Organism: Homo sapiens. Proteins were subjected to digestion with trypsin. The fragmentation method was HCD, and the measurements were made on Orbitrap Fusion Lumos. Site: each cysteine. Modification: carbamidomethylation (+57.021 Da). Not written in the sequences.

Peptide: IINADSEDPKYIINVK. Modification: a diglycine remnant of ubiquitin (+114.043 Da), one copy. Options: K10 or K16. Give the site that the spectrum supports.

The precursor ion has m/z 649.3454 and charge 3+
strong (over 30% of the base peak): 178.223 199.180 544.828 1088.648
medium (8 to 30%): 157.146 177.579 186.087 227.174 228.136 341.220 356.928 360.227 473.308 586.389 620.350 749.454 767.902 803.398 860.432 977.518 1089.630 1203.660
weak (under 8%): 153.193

K10 carries the modification: IINADSEDPK(+114.04)YIINVK. Supporting ion data: y4 at 473.308, y5 at 586.389 and y6 at 749.454. Fit: K10, not K16.

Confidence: secure, 99%
What each peak is: 186.087 = NA internal, 199.180 = a2, 227.174 = b2, 228.136 = IN internal, 341.220 = b3, 360.227 = y3, 473.308 = y4, 544.828 = y8++, 586.389 = y5, 749.454 = y6, 767.902 = y12++, 803.398 = y13++, 860.432 = y14++, 1088.648 = y8, 1203.660 = y9